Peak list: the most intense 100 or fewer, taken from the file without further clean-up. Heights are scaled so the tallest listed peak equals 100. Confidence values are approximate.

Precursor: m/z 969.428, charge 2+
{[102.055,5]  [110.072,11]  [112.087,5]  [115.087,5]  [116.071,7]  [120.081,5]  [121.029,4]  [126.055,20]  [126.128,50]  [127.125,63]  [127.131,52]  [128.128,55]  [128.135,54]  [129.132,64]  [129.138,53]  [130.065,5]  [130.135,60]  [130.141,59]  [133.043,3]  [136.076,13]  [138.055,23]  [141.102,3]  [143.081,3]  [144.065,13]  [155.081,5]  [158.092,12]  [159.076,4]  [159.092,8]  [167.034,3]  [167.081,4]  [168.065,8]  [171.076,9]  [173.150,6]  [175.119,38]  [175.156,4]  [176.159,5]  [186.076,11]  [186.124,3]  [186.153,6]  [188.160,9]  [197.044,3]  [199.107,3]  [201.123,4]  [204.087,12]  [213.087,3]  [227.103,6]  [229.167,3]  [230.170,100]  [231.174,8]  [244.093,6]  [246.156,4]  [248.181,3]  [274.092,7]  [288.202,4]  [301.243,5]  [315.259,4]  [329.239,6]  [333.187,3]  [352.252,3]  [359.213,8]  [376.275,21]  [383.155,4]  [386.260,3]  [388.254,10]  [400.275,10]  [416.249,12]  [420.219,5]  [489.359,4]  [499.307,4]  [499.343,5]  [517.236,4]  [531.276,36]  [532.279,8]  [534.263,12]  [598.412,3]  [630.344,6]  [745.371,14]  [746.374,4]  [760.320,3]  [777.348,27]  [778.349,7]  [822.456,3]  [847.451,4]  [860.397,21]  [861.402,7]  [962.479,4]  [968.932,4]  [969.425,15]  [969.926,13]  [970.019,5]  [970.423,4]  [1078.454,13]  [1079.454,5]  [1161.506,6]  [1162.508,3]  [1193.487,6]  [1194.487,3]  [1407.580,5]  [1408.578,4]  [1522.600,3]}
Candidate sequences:
- (tmt)-WDVDDWDNENSSAR - 0.99
PTMs: a TMT 6/10/11-plex tag on the N-terminus | Chemical formula: C79[13C]4H117N22[15N]O31 | Calculated mass: 1936.8390 Da | Explained intensity: 73% | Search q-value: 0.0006 | Organism: Homo sapiens
Ion assignments:
175.12,y1
246.16,y2
333.19,y3
420.22,y4
534.26,y5
777.35,y7
1078.45,y9
1193.49,y10
1407.58,y12
1522.60,y13
416.25,b1
531.28,b2
630.34,b3
745.37,b4
860.40,b5
1161.51,b7
158.09,y1-NH3
517.24,y5-NH3
760.32,y7-NH3
388.25,a1
969.43,parent²⁺
102.06,E immonium
112.09,R-NH3 immonium
159.09,W immonium
230.17,tag ion
126.13,reporter
127.13,reporter
127.13,reporter
128.13,reporter
128.14,reporter
129.13,reporter
129.14,reporter
130.14,reporter
130.14,reporter
231.17,tag ion 13C
532.28,b2 13C
746.37,b4 13C
778.35,y7 13C
861.40,b5 13C
969.93,parent²⁺ 13C
970.42,parent²⁺ 13C2
1079.45,y9 13C
1162.51,b7 13C
1194.49,y10 13C
1408.58,y12 13C

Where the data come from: The sample derives from Homo sapiens. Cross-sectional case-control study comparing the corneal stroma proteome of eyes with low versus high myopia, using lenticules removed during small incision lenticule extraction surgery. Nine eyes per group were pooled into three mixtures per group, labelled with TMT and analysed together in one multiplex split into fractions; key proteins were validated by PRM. Sample conditions: run type: fraction series; material: corneal stroma tissue (surgical lenticule); clinical group: myopia; tmt channels: low myopia (3 pools) and high myopia (3 pools); fraction: fraction 2. Enzyme used for proteolysis: trypsin. Tandem mass spectra were obtained on Q Exactive by means of HCD fragmentation.